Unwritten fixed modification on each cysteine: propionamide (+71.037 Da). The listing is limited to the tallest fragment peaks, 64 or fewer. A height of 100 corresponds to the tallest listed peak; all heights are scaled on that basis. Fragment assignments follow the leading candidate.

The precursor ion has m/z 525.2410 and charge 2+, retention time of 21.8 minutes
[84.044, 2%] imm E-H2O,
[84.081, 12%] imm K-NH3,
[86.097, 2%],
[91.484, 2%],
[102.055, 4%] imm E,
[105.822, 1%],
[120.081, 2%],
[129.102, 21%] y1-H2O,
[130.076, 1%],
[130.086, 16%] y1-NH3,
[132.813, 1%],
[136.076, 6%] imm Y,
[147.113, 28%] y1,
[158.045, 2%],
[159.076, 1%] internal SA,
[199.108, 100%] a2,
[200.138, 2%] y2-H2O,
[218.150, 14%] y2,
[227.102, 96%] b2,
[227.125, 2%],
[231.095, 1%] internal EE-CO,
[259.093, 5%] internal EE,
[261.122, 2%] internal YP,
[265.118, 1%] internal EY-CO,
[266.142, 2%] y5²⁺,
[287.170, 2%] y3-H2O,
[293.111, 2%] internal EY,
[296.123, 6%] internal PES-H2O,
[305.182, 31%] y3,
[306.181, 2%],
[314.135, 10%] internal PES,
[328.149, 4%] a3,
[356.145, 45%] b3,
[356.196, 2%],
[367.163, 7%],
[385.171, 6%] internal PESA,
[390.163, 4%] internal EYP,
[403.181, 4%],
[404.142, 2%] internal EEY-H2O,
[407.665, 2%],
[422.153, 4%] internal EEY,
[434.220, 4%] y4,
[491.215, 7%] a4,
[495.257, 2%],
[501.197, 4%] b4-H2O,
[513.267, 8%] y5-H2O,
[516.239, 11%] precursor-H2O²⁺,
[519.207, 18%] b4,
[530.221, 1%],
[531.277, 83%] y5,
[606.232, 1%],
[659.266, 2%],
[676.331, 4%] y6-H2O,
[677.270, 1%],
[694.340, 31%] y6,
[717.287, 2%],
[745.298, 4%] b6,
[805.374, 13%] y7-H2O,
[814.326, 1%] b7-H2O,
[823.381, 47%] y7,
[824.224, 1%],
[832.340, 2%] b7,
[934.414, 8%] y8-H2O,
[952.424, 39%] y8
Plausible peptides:
  PEEYPESAK: 99%
Precursor mass error: -3.7 ppm
Explained intensity: 94%
Observed mass: 1048.467 Da
Specificity: one end was not made by the enzyme

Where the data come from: This sample is of Bos taurus origin. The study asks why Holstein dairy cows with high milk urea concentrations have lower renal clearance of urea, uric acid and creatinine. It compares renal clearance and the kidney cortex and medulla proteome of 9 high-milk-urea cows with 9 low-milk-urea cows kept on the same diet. Sample details: strain: German Holstein; material: kidney cortex and medulla; medium: total mixed ration, 15% crude protein. Digestion of the proteins employed trypsin. The instrument used was Q Exactive HF.